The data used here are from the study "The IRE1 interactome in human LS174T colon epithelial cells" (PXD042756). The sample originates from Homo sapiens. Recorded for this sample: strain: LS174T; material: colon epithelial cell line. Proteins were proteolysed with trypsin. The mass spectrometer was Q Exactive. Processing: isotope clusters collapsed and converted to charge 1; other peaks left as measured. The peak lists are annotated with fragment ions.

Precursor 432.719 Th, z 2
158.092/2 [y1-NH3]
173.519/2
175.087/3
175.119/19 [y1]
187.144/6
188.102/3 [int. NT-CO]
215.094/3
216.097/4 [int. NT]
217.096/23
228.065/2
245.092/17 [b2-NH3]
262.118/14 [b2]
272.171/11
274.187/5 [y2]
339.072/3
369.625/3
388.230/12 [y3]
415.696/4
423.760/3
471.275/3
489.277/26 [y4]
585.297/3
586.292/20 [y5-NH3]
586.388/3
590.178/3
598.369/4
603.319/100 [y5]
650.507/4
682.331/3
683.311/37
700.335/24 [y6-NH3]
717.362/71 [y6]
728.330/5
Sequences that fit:
  FNNTNVR (secure, 99%)
Modifications: none
Bonds covered: 6 of 6
Organism: Homo sapiens
Termini: one end was not made by the enzyme
Order not shown by the fragments: none